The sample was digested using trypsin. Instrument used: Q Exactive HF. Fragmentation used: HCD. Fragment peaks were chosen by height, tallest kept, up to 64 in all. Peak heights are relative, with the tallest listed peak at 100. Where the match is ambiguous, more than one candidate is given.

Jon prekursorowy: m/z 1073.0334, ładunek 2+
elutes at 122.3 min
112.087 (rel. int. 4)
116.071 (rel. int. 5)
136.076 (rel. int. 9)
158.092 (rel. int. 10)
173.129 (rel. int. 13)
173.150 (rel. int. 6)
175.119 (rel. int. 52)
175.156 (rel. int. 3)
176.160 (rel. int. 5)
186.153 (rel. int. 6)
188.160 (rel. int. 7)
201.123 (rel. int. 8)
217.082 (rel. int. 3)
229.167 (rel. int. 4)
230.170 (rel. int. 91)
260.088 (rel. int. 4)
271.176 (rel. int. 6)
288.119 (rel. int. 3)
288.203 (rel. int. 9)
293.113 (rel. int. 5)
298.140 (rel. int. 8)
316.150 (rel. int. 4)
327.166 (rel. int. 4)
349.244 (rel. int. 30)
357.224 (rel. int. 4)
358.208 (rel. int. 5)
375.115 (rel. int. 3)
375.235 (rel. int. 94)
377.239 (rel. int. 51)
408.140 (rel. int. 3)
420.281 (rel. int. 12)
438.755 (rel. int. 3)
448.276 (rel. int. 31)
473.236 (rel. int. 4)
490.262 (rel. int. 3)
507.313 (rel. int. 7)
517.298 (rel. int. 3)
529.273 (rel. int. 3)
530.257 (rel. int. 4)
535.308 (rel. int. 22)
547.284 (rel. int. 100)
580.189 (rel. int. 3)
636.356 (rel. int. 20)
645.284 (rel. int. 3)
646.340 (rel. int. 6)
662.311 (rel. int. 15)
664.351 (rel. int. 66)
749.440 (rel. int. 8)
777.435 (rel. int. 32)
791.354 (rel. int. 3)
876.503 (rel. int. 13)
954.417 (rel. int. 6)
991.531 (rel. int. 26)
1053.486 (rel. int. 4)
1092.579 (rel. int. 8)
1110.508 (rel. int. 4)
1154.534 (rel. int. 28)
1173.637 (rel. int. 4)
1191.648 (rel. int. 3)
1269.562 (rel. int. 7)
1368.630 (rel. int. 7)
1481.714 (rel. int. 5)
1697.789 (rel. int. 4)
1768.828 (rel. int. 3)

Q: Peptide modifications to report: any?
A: Yes, this peptide has a TMT 6/10/11-plex tag on the N-terminus.

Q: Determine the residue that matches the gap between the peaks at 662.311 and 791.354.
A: Here the gap is 129.043, a match for glutamate (E) with its residue mass of 129.043.

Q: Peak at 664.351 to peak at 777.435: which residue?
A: Observed difference: 113.084. Matching residue: leucine or isoleucine (L/I). Residue mass: 113.084.

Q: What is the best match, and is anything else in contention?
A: (+229.16)-FASEIVDTVYEDGDSIR
Conf.: very high

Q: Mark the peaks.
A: 112.087: Imm-R-NH3, 136.076: Imm-Y, 158.092: y1-NH3, 173.129: TV-CO internal, 175.119: y1, 201.123: TV internal, 217.082: SE internal, 230.170: tag ion, 260.088: GDS internal, 271.176: y2-NH3, 288.119: ASE internal, 288.203: y2, 293.113: YE internal, 298.140: VDT-H2O internal, 316.150: VDT internal, 349.244: a1, 357.224: y3-H2O, 358.208: y3-NH3, 375.115: DGDS internal, 375.235: y3, 377.239: b1, 408.140: YED internal, 420.281: a2, 448.276: b2, 473.236: y4-NH3, 490.262: y4, 507.313: a3, 517.298: b3-H2O, 529.273: y5-H2O, 530.257: y5-NH3, 535.308: b3, 547.284: y5, 636.356: a4, 645.284: y6-NH3, 646.340: b4-H2O, 662.311: y6, 664.351: b4, 749.440: a5, 777.435: b5, 791.354: y7, 876.503: b6, 954.417: y8, 991.531: b7, 1053.486: y9, 1092.579: b8, 1154.534: y10, 1173.637: b9-H2O, 1191.648: b9, 1269.562: y11, 1368.630: y12, 1481.714: y13, 1697.789: y15, 1768.828: y16

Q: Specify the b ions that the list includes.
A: b1, b2, b3, b4, b5, b6, b7, b8 and b9.

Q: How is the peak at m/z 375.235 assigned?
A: At m/z 375.235 the ion is y3, which denotes the last 3 residues (SIR), charge 1+.

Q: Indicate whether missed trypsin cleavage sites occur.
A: No site was missed.